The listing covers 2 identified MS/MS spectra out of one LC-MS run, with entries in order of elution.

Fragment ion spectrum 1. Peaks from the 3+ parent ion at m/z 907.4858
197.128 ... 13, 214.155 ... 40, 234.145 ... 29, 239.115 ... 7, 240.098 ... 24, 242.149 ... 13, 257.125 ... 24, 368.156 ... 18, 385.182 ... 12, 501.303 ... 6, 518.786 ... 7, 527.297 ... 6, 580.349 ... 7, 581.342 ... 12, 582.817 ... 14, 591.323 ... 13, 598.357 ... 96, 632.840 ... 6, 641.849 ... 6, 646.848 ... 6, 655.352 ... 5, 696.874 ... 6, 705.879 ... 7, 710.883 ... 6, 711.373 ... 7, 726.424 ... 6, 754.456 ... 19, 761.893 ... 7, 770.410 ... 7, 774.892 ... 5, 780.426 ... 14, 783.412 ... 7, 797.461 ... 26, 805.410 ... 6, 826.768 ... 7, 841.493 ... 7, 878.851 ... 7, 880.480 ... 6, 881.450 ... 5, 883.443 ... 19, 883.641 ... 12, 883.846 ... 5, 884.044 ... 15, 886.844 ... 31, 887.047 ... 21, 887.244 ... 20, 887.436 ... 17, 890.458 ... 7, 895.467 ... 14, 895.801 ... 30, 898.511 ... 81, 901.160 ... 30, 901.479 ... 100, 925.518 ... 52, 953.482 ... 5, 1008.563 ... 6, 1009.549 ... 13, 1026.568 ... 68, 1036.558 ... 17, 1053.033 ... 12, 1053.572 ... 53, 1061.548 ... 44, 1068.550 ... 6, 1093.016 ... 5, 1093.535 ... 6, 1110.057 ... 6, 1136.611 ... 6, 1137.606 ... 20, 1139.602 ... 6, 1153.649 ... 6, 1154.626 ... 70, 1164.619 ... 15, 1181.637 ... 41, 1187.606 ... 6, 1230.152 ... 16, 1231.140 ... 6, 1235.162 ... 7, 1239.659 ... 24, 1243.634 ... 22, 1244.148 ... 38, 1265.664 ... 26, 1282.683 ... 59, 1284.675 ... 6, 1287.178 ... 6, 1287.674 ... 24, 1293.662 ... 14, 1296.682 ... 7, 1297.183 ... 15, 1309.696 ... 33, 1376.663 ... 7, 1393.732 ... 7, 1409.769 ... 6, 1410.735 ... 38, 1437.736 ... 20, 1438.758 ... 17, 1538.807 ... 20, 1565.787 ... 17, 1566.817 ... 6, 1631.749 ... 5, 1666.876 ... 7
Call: QISLRQAQQQQQQQQGSRPPGLSK with an M+1 precursor 0.90
Precursor neutral mass: 2719.436 Da (M+1 peak)
What each peak is: a2 at 214.155, y2 at 234.145, b2 at 242.149, int QQ at 257.125, int QQQ at 385.182, y5 at 501.303, b9-NH3++ at 518.786, b9++ at 527.297, b5-H2O at 580.349, b5-NH3 at 581.342, b10-NH3++ at 582.817, b10++ at 591.323, y12-H2O++ at 632.840, y12++ at 641.849, b11-NH3++ at 646.848, b11++ at 655.352, y13-H2O++ at 696.874, y13++ at 705.879, b6 at 726.424, y7 at 754.456, b13-NH3++ at 774.892, b7-NH3 at 780.426, b13++ at 783.412, b7 at 797.461, y22+++ at 826.768, y8 at 841.493, y9 at 898.511, parent-NH3+++ at 901.479, b8 at 925.518, y17-NH3++ at 953.482, y10-H2O at 1008.563, y10-NH3 at 1009.549, y10 at 1026.568, b9-NH3 at 1036.558, b18-NH3++ at 1053.033, b9 at 1053.572, b18++ at 1061.548, b19++ at 1110.057, y11-H2O at 1136.611, y11-NH3 at 1137.606, y20++ at 1139.602, a10 at 1153.649, y11 at 1154.626, b10-NH3 at 1164.619, b10 at 1181.637, y21-NH3++ at 1187.606, y22-NH3++ at 1231.140, y22++ at 1239.659, b22++ at 1243.634, y12-NH3 at 1265.664, y12 at 1282.683, b23++ at 1287.178, y23-NH3++ at 1287.674, b11 at 1309.696, y13-NH3 at 1393.732, y13 at 1410.735, b12 at 1437.736, y14 at 1538.807, y15 at 1666.876

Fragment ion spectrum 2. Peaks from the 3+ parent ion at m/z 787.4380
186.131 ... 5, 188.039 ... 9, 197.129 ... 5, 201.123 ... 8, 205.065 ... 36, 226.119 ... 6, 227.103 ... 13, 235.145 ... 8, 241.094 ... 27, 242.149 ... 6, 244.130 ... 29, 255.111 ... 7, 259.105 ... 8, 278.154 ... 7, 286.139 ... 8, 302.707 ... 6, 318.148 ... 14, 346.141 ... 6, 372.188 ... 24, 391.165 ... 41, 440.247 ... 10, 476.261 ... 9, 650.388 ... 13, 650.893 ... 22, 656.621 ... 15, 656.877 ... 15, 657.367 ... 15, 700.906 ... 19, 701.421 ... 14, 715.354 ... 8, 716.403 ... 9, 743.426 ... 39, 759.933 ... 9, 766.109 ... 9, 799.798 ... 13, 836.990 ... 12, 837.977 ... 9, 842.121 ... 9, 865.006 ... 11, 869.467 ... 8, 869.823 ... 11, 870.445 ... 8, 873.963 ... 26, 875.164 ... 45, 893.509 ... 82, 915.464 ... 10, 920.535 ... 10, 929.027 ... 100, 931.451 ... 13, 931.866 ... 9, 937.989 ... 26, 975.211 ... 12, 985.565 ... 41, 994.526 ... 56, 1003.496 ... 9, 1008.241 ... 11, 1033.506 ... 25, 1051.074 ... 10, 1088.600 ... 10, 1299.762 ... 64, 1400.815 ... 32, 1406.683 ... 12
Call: SVGM[+15.9949]IAGGTGITPMLQVIRAIMK 0.90
Precursor neutral mass: 2359.292 Da
What each peak is: b3-H2O at 226.119, int IAG at 242.149, b3 at 244.130, y2 at 278.154, int GM[+15.9949]I at 318.148, b4 at 391.165, y11++ at 650.388, y12++ at 700.906, y16++ at 865.006, y17++ at 893.509, y18++ at 929.027, y19++ at 985.565, y11 at 1299.762, y12 at 1400.815

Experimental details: The sample was prepared from Homo sapiens. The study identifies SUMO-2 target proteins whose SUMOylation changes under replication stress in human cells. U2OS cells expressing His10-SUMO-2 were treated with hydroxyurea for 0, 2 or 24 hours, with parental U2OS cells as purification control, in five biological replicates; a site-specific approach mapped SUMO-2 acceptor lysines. Digestion of the proteins employed trypsin. Precursors were fragmented using HCD.